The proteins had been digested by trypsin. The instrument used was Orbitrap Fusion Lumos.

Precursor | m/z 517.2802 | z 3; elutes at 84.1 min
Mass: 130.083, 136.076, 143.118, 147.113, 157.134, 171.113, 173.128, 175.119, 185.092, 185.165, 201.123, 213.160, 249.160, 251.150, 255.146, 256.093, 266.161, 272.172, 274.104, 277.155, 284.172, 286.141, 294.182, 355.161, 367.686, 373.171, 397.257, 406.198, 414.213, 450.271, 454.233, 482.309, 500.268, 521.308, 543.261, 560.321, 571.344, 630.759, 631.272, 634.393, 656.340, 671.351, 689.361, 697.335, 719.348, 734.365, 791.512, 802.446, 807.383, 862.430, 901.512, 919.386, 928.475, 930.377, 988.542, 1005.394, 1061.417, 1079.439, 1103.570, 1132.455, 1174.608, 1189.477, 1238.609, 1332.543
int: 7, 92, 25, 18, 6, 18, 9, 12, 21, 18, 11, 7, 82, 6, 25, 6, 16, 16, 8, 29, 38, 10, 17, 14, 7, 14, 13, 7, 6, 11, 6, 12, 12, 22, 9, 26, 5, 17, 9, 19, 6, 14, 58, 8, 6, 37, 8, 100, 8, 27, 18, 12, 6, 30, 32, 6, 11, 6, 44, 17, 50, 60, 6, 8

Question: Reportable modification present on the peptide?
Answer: No reportable modification.

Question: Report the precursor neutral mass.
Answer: 1548.819 Da, i.e. (m/z − 1.00728) × 3.

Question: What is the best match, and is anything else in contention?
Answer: YLVADSVIEYIHK
Reliability: very strong

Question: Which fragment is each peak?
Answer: {"y1": 147.113, "y2": 284.172, "y3": 397.257, "y4": 560.321, "y5": 689.361, "y6": 802.446, "y7": 901.512, "y8": 988.542, "y9": 1103.570, "y10": 1174.608, "b2": 277.155, "y2-H2O": 266.161, "y5-H2O": 671.351, "a2": 249.160, "internal VA-CO": 143.118, "internal VA": 171.113, "internal LV-CO": 185.165, "internal LV": 213.160, "internal IH": 251.150, "internal ADS-H2O": 256.093, "internal ADS": 274.104, "internal VAD": 286.141, "internal VADS": 373.171, "internal IEY": 406.198, "internal YIH": 414.213, "Imm-Y": 136.076}

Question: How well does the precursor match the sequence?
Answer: Error in ppm: 0.0 (calculated m/z 517.2802).

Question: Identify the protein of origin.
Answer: Nicotinamide-nucleotide adenylyltransferase (g.15483, A0A1B6G1R5, Cuerna arida), residues 227 to 239.